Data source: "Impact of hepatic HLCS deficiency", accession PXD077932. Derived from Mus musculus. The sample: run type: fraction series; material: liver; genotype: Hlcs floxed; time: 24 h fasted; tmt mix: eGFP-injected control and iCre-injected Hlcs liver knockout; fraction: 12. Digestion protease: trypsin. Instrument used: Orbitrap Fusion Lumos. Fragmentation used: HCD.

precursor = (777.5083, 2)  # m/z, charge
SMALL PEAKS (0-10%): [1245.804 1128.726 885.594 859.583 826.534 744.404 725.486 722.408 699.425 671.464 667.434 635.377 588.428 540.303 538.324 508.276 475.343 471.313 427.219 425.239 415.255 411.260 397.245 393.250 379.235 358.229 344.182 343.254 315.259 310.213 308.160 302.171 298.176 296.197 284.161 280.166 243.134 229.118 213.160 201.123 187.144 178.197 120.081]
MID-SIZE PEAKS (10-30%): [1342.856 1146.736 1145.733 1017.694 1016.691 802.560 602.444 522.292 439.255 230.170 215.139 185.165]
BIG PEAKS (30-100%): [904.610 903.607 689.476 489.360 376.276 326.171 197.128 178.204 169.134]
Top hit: IVPVEITISLLK[+229.1629], probability 0.99
Modified residues: a TMT 6/10/11-plex tag on K12 | Elemental formula: C71[13C]4H133N14[15N]O19 | Theoretical neutral mass: 1553.0007 Da | Precursor mass error: +0.9 ppm | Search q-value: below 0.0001 | Residues the ladder does not order: I1-V2
Marked peaks: [(185.165, "a2"), (213.160, "b2"), (230.170, "intact tag"), (284.161, "int. TIS-H2O"), (296.197, "int. VPV"), (302.171, "int. TIS"), (308.160, "int. PVE-H2O"), (310.213, "b3"), (326.171, "int. PVE"), (344.182, "int. EIT"), (376.276, "y1"), (415.255, "int. ITIS"), (425.239, "int. VPVE"), (439.255, "int. PVEI"), (489.360, "y2"), (538.324, "b5"), (540.303, "int. PVEIT"), (602.444, "y3"), (671.464, "y4-H2O"), (689.476, "y4"), (802.560, "y5"), (885.594, "y6-H2O"), (903.607, "y6"), (904.610, "y6 iso1"), (1016.691, "y7"), (1145.733, "y8")]